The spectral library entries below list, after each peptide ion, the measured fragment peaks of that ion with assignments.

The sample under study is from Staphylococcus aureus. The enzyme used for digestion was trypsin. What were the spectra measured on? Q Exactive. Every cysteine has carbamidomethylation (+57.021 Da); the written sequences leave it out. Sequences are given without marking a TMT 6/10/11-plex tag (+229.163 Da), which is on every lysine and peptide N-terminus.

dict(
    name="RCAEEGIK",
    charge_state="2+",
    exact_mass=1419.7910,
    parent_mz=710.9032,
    peak_mz=[110.072, 155.126, 173.150, 175.156, 176.160, 186.153, 188.159, 230.170, 248.181, 330.270, 344.249, 369.245, 376.276, 386.272, 403.299, 455.294, 489.360, 509.271, 518.307, 529.276, 532.273, 546.302, 546.381, 589.343, 596.322, 600.314, 617.339, 665.398, 675.424, 701.896, 718.385, 729.354, 746.381, 786.454, 804.467, 830.403, 847.428, 858.397, 875.423, 875.504, 915.419, 932.445, 944.526, 1000.511, 1017.535, 1018.512, 1028.502, 1035.534, 1045.528, 1046.510, 1063.540, 1173.632, 1174.607, 1191.635, 1220.652, 1228.625, 1245.647, 1248.656, 1262.672, 1311.777, 1360.766, 1378.776, 1385.767, 1403.771],
    i=[2, 2, 3, 1, 3, 1, 2, 27, 3, 1, 13, 2, 21, 12, 1, 2, 3, 1, 1, 2, 1, 1, 17, 2, 2, 2, 2, 15, 10, 9, 2, 4, 10, 1, 3, 1, 4, 5, 11, 6, 4, 4, 1, 2, 10, 1, 4, 13, 6, 2, 12, 1, 3, 10, 1, 1, 17, 9, 36, 2, 5, 10, 3, 100],
    assignment=["", "", "", "", "", "", "", "cleaved tag", "", "", "", "", "y1", "b1", "", "", "y2", "y7-H2O^2", "a2", "b2-NH3", "", "b2", "y3", "a3", "", "b3-NH3", "b3", "", "y4", "prec-H2O^2", "a4", "b4-NH3", "b4", "y5-H2O", "y5", "", "a5", "b5-NH3", "b5", "y6", "b6-NH3", "b6", "", "", "a7", "y7-NH3", "b7-NH3", "y7", "b7", "", "", "", "", "", "", "", "", "", "", "", "", "", "", ""]
)
Assignment confidence: 99%

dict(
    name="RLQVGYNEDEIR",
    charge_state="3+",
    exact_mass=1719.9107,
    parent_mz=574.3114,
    peak_mz=[100.113, 101.071, 102.055, 110.072, 112.087, 116.071, 136.076, 158.092, 175.119, 193.097, 230.170, 248.181, 271.176, 288.203, 376.276, 386.272, 393.233, 417.246, 471.360, 482.329, 499.356, 502.297, 505.318, 530.292, 532.272, 587.314, 599.419, 606.366, 610.387, 613.329, 627.414, 631.340, 661.315, 698.421, 698.487, 709.456, 716.429, 726.413, 734.425, 737.482, 744.424, 758.331, 766.477, 775.356, 783.503, 845.458, 918.571, 938.421, 946.567, 989.588, 995.443, 1020.604, 1059.577, 1094.511, 1146.715, 1161.657, 1189.653, 1232.695, 1287.656, 1304.679, 1405.727, 1433.716, 1562.787, 1703.891],
    i=[13, 13, 15, 9, 6, 7, 44, 15, 56, 7, 30, 7, 8, 72, 24, 12, 7, 31, 6, 17, 15, 7, 13, 6, 15, 8, 9, 19, 43, 23, 14, 37, 12, 7, 23, 9, 7, 8, 9, 7, 19, 9, 22, 25, 18, 7, 18, 11, 13, 8, 29, 9, 14, 6, 28, 13, 20, 8, 9, 100, 13, 36, 8, 7],
    assignment=["", "imm. Q", "imm. E", "", "imm. R-NH3", "", "imm. Y", "y1-NH3", "y1", "", "cleaved tag", "", "y2-NH3", "y2", "", "b1", "", "y3", "a2", "b2-NH3", "b2", "", "", "", "y4", "", "a3", "", "b3-NH3", "", "b3", "", "y5", "", "", "b4-NH3", "", "", "", "", "", "y6-NH3", "b5-NH3", "y6", "b5", "", "a6", "y7", "b6", "", "y8", "", "", "y9", "", "a8", "b8", "", "b9-NH3", "b9", "a10", "b10", "", ""]
)
Assignment confidence: 99%

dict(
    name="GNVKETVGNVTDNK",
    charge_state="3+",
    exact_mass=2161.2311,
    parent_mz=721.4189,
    peak_mz=[110.072, 155.124, 173.149, 175.119, 175.156, 186.153, 188.160, 230.170, 287.191, 313.243, 373.240, 376.276, 401.234, 472.308, 473.290, 490.319, 500.302, 605.345, 736.446, 829.565, 857.560, 919.504, 930.524, 958.609, 959.503, 986.603, 986.612, 1002.558, 1043.620, 1059.657, 1069.639, 1075.595, 1087.651, 1158.724, 1168.712, 1176.643, 1186.720, 1243.741, 1260.767, 1286.782, 1305.685, 1312.762, 1325.680, 1329.788, 1357.783, 1424.751, 1428.857, 1456.851, 1513.882, 1557.900, 1609.914, 1629.890, 1655.916, 1672.927, 1786.970, 1804.985, 1845.990, 1916.034, 1933.070, 1952.044, 1987.090, 2005.110, 2117.164, 2145.217],
    i=[9, 5, 7, 7, 4, 4, 6, 100, 7, 3, 3, 21, 13, 11, 6, 93, 11, 26, 5, 5, 15, 10, 3, 12, 3, 34, 6, 31, 10, 17, 5, 10, 58, 24, 4, 10, 37, 24, 5, 4, 5, 3, 4, 17, 83, 4, 18, 24, 4, 9, 15, 4, 7, 39, 7, 8, 4, 4, 13, 39, 12, 72, 55, 49],
    assignment=["", "", "", "", "", "", "", "cleaved tag", "b1", "", "a2", "y1", "b2", "a3", "y2-NH3", "y2", "b3", "y3", "", "a4", "b4", "y6", "", "a5", "y7-NH3", "b5", "", "", "", "a6", "b6-H2O", "y8", "b6", "a7", "b7-H2O", "y9", "b7", "b8", "", "", "y10", "", "", "a9", "b9", "", "a10", "b10", "", "b11", "", "", "", "b12", "b13", "", "", "", "", "", "", "", "", ""]
)
Assignment confidence: 99%